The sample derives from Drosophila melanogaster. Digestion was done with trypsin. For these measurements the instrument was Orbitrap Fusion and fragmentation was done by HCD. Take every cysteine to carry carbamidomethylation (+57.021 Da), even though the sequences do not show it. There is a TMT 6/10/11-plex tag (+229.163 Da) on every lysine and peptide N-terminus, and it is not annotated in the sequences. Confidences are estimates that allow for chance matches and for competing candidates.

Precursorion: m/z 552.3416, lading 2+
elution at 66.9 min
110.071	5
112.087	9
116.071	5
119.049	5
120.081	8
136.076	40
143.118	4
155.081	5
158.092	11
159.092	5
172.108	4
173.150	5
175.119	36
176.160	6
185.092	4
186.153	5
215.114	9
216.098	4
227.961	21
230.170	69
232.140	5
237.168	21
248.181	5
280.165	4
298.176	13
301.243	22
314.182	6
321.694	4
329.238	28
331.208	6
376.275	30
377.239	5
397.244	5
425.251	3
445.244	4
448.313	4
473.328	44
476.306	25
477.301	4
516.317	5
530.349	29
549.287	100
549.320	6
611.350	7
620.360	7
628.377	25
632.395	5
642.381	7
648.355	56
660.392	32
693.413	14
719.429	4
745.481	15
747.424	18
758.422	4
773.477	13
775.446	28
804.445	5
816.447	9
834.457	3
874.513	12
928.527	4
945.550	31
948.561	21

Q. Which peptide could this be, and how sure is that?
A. {"VFVGSLPR": "95%"}

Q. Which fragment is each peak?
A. imm R-NH3 112.087 | imm F 120.081 | y1-NH3 158.092 | y1 175.119 | intact tag 230.170 | int(SLP-H2O) 280.165 | int(SLP) 298.176 | a1 301.243 | b1 329.238 | a2 448.313 | b2 476.306 | y6-NH3 611.350 | y6 628.377 | b4 632.395 | b5 719.429 | y7-NH3 758.422 | y7 775.446

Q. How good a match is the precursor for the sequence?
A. Theoretical m/z = 552.3424, thus error = -1.4 ppm.

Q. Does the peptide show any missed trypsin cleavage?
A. None present.

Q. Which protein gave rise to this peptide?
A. FI21105p1 (CG7903-RA, M4YQ43), residues 24 to 31 (other genes whose proteins hold it: 1).